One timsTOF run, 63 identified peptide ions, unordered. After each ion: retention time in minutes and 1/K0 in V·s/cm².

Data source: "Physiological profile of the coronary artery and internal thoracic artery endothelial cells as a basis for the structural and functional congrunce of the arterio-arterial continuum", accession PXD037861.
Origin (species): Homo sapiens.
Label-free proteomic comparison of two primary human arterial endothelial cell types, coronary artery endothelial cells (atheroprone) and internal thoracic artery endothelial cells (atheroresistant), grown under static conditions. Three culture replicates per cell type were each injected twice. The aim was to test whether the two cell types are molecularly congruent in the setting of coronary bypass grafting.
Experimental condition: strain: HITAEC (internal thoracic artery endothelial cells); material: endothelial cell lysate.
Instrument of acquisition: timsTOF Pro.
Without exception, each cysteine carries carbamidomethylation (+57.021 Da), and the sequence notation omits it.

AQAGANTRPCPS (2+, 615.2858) RT 6.5 min; 1/K0 = 0.890
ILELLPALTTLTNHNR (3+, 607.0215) RT 37.7 min; 1/K0 = 0.921
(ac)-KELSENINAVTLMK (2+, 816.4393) RT 24.8 min; 1/K0 = 1.102
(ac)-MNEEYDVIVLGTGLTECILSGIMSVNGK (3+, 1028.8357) RT 48.4 min; 1/K0 = 1.231
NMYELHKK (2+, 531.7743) RT 7.2 min; 1/K0 = 0.866
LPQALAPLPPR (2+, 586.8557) RT 22.5 min; 1/K0 = 0.939
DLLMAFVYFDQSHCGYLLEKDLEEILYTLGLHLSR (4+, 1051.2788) RT 47.5 min; 1/K0 = 1.199
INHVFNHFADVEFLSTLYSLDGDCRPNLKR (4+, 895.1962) RT 35.8 min; 1/K0 = 1.049
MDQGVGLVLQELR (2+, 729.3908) RT 33.8 min; 1/K0 = 1.008
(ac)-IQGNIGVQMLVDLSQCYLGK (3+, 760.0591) RT 38.8 min; 1/K0 = 1.039
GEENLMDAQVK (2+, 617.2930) RT 14.6 min; 1/K0 = 0.924
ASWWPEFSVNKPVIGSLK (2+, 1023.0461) RT 34.8 min; 1/K0 = 1.255
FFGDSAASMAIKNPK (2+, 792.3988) RT 20.3 min; 1/K0 = 1.142
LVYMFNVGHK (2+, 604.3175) RT 21.7 min; 1/K0 = 0.943
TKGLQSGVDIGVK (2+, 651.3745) RT 13.9 min; 1/K0 = 0.975
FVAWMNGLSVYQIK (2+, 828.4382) RT 36.5 min; 1/K0 = 1.085
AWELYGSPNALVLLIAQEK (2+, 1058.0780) RT 45.2 min; 1/K0 = 1.227
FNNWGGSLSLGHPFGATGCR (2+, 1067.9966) RT 28.0 min; 1/K0 = 1.193
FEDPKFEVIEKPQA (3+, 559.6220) RT 21.7 min; 1/K0 = 0.887
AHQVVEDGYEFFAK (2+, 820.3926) RT 23.0 min; 1/K0 = 1.066
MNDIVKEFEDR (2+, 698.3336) RT 22.8 min; 1/K0 = 1.018
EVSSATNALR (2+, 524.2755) RT 9.5 min; 1/K0 = 0.865
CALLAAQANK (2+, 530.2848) RT 11.8 min; 1/K0 = 0.883
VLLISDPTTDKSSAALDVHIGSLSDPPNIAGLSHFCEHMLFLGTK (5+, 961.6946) RT 39.9 min; 1/K0 = 1.144
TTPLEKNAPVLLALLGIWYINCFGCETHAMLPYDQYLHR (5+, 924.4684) RT 47.1 min; 1/K0 = 1.094
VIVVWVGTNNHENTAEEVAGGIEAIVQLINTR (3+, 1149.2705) RT 47.1 min; 1/K0 = 1.268
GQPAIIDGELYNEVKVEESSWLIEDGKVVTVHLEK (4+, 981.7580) RT 38.3 min; 1/K0 = 1.183
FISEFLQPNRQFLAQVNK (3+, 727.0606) RT 34.4 min; 1/K0 = 0.994
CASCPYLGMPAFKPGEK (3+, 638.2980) RT 23.3 min; 1/K0 = 0.944
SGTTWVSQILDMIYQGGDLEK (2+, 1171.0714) RT 47.1 min; 1/K0 = 1.273
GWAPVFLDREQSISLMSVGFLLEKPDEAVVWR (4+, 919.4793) RT 46.5 min; 1/K0 = 1.137
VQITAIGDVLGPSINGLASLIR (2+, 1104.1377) RT 46.7 min; 1/K0 = 1.269
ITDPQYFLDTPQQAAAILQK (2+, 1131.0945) RT 35.7 min; 1/K0 = 1.263
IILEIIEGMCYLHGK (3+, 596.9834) RT 38.3 min; 1/K0 = 0.908
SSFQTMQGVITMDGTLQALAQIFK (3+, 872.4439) RT 47.2 min; 1/K0 = 1.094
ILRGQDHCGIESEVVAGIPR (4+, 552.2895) RT 22.0 min; 1/K0 = 0.862
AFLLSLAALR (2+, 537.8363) RT 37.1 min; 1/K0 = 0.919
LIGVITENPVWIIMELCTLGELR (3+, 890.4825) RT 47.4 min; 1/K0 = 1.090
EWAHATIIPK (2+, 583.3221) RT 16.9 min; 1/K0 = 0.932
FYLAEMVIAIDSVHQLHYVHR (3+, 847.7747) RT 38.8 min; 1/K0 = 1.099
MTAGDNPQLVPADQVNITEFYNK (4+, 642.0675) RT 29.4 min; 1/K0 = 0.920
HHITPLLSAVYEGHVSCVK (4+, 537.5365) RT 21.3 min; 1/K0 = 0.875
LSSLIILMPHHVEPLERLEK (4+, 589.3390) RT 30.2 min; 1/K0 = 0.876
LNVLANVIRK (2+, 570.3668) RT 21.6 min; 1/K0 = 0.934
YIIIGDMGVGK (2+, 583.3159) RT 26.6 min; 1/K0 = 0.909
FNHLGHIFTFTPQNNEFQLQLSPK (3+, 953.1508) RT 32.7 min; 1/K0 = 1.043
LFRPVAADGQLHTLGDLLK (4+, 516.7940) RT 30.7 min; 1/K0 = 0.874
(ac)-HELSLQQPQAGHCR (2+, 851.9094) RT 25.1 min; 1/K0 = 1.106
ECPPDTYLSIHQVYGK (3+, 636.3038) RT 22.3 min; 1/K0 = 0.918
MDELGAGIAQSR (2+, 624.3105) RT 16.2 min; 1/K0 = 0.937
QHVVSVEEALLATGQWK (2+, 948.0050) RT 31.3 min; 1/K0 = 1.140
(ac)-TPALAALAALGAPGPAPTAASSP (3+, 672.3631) RT 33.1 min; 1/K0 = 0.925
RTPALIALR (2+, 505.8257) RT 17.1 min; 1/K0 = 0.860
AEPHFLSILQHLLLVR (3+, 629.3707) RT 45.1 min; 1/K0 = 0.894
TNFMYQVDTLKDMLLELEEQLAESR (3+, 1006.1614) RT 47.2 min; 1/K0 = 1.060
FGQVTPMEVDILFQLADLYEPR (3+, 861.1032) RT 47.2 min; 1/K0 = 1.083
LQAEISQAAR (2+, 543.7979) RT 11.1 min; 1/K0 = 0.873
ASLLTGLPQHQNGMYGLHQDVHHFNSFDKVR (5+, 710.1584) RT 23.7 min; 1/K0 = 0.957
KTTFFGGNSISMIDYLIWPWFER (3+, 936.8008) RT 47.0 min; 1/K0 = 1.148
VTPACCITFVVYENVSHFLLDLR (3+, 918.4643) RT 47.4 min; 1/K0 = 1.126
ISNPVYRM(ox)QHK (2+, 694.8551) RT 11.0 min; 1/K0 = 0.983
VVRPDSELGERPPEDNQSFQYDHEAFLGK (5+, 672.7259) RT 22.5 min; 1/K0 = 0.964
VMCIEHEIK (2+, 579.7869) RT 13.1 min; 1/K0 = 0.936